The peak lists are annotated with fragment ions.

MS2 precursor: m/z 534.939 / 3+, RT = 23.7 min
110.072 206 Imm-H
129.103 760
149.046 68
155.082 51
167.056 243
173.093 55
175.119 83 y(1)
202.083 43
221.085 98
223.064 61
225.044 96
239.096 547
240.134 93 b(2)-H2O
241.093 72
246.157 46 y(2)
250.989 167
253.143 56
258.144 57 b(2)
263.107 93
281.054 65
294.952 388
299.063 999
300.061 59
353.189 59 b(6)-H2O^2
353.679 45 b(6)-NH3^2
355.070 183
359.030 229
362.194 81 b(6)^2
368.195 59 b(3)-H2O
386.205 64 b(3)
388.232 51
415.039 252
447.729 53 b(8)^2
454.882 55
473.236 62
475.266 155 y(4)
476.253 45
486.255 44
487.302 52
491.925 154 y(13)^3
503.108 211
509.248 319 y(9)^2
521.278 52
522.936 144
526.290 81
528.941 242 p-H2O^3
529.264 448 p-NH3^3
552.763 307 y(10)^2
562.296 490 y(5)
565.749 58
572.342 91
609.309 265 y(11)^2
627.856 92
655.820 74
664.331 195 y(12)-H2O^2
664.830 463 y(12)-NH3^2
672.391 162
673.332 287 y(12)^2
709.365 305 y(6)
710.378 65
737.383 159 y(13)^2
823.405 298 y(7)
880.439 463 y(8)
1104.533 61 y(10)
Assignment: EKQISHGNFSTQAR
Probability correct: 0.99
Could also be: none
Modifications: none
Calculated mass: 1601.7910 Da
Explained intensity: 48%
Bonds covered: 12 of 13
Protein's organism: Homo sapiens
Measured neutral mass: 1601.795 Da

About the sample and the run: Taxon: Homo sapiens. Fragmentation = HCD.